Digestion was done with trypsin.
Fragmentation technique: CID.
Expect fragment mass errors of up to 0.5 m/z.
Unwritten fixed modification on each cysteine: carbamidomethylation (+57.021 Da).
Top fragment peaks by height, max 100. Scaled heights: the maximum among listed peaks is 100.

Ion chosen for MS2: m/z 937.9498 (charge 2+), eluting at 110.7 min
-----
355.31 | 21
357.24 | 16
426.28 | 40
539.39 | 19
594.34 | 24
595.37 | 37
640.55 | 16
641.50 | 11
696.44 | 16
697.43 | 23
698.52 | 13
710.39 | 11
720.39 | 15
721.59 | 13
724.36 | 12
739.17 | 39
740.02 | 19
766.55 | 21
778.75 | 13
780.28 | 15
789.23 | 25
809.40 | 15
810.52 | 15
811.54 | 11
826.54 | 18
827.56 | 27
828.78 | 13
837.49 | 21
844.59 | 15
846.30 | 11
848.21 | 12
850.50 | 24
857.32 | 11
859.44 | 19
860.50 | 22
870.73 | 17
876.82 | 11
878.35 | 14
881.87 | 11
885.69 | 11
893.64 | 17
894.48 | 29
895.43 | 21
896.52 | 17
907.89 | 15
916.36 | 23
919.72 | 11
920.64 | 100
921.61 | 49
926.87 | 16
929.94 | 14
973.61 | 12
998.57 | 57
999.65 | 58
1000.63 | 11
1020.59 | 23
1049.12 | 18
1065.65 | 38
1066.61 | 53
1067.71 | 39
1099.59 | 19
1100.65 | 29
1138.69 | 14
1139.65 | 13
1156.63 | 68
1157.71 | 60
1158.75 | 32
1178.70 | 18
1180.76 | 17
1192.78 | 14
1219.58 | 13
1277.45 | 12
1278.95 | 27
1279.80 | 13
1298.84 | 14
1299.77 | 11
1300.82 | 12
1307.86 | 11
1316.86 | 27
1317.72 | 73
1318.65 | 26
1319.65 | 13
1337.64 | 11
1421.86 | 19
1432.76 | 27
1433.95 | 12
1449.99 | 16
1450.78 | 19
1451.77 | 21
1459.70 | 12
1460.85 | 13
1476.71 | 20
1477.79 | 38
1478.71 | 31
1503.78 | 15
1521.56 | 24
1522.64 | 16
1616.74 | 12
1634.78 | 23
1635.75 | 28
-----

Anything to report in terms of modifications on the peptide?
Yes. Present: a heavy SILAC label on K17.

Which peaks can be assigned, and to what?
  355.31 y3
  426.28 y4
  539.39 y5
  640.55 y6
  739.17 y13^2
  826.54 y7
  859.44 b8-H2O
  916.36 b9-H2O
  998.57 y9
  1099.59 y10
  1156.63 y11
  1157.71 y11+i
  1459.70 y13-NH3
  1460.85 y13-NH3+i
  1476.71 y13

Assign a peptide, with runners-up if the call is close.
ALDVCCGTGDWTIALSK[Label:13C(6)15N(2)]
P(correct): 99%